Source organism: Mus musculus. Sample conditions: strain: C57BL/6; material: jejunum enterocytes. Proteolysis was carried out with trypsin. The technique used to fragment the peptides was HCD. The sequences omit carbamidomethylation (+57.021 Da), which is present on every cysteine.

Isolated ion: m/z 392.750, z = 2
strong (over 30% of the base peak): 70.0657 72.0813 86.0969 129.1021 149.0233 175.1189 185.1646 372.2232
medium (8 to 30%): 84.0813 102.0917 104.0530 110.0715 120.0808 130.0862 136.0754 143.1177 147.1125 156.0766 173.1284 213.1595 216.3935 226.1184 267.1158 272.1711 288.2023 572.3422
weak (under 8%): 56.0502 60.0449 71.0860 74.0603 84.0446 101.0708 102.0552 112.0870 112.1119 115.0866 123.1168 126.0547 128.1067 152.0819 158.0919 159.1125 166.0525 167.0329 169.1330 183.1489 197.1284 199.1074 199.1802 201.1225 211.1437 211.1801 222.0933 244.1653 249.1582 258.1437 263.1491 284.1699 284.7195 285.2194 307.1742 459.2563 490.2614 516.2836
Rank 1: VILSPQK
Posterior probability: 90%
Monoisotopic mass: 783.4854 Da
Intensity explained: 54%
From protein: Vacuolar protein sorting-associated protein 33B (Vps33b, P59016)
Protein positions: 113-119
Protein's organism: Mus musculus
Precursor neutral mass: 783.485 Da
Order not shown by the fragments: V1-I2, P5-Q6
Identified fragments:
| m/z | ion |
|---|---|
| 147.1125 | y1 |
| 372.2232 | y3 |
| 459.2563 | y4 |
| 572.3422 | y5 |
| 213.1595 | b2 |
| 129.1021 | y1-H2O |
| 130.0862 | y1-NH3 |
| 258.1437 | y2-NH3 |
| 185.1646 | a2 |
| 173.1284 | int. LS-CO |
| 201.1225 | int. LS |
| 226.1184 | int. PQ |
| 60.0449 | S immonium |
| 70.0657 | P immonium |
| 72.0813 | V immonium |
| 84.0446 | Q-NH3 immonium |
| 84.0813 | K-NH3 immonium |
| 86.0969 | L/I immonium |
| 101.0708 | Q immonium |